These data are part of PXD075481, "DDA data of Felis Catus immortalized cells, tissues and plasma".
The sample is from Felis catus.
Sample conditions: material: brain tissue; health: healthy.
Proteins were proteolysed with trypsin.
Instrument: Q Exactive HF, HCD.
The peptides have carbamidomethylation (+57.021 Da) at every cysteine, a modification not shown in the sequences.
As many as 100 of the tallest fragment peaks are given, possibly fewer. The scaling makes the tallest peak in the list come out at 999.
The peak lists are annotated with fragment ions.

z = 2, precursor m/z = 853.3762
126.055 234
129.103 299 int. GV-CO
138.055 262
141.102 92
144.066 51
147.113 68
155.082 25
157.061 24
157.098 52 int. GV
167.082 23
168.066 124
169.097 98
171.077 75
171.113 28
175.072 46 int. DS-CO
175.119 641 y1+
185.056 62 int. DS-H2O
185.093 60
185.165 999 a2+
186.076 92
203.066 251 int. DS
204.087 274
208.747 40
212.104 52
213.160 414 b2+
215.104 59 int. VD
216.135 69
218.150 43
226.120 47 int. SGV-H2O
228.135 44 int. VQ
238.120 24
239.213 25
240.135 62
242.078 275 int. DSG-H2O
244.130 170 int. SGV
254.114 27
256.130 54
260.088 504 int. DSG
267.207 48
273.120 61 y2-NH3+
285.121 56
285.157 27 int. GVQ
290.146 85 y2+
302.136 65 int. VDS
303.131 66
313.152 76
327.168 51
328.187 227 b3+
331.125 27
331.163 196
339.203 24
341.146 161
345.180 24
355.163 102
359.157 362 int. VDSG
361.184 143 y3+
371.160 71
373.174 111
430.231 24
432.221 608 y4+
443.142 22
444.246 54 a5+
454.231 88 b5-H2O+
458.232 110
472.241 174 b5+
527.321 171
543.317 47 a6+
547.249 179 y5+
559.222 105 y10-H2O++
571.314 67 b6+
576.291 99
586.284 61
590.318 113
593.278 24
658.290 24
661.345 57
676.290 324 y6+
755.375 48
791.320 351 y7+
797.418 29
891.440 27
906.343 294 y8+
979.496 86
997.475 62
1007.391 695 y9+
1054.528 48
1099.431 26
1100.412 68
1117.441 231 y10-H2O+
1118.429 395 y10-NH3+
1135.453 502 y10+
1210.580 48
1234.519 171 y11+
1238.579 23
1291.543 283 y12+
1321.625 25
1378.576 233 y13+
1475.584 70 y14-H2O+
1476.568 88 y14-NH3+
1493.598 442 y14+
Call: IVDSGVQTDDEDAADR
Assignment confidence: 0.99
Runners-up: none
Modified residues: none
Chemical formula: C67H108N20O32
Precursor error: -3.5 ppm
Explained intensity: 71%
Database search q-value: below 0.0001
Measured neutral mass: 1704.738 Da
Order taken from the database: I1-V2